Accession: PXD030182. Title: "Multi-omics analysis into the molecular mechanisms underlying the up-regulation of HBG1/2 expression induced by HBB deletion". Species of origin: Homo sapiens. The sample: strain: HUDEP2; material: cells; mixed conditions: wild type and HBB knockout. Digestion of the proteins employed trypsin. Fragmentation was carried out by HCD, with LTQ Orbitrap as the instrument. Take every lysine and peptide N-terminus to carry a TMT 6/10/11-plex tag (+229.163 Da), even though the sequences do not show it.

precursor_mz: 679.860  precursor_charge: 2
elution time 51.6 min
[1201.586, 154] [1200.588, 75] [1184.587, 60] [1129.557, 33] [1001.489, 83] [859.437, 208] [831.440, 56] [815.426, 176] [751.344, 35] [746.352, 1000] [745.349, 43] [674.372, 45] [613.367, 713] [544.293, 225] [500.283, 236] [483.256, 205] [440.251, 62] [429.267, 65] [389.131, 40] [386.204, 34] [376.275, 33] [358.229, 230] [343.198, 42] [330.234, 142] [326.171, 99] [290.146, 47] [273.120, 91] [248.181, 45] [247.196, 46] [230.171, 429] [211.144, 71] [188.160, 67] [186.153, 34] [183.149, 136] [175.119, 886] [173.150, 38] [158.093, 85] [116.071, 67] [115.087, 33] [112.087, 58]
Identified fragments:
- y1, 175.119
- y2, 290.146
- y4, 500.283
- y5, 613.367
- y7, 815.426
- y9, 1001.489
- b1, 358.229
- b2, 429.267
- b3, 544.293
- b5, 746.352
- b6, 859.437
- y1-NH3, 158.093
- y2-NH3, 273.120
- y3-NH3, 386.204
- y4-NH3, 483.256
- a1, 330.234
- a6, 831.440
- internal-IP-CO, 183.149
- internal-IP, 211.144
- internal-DIP, 326.171
- internal-ADSD, 389.131
- imm(R-NH3), 112.087
- intact tag, 230.171
Candidate: QADSDIPLDR [99%]
PTMs: only the fixed ones
Chemical formula: C54[13C]4H96N15[15N]O21
Theoretical neutral mass: 1357.7040 Da
Intensity explained: 85%
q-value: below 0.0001
Protein: Large ribosomal subunit protein mL62 (MRPL58, Q14197)
Protein's organism: Homo sapiens
Precursor neutral mass: 1357.705 Da
Residues the ladder does not order: S4-D5, P7-L8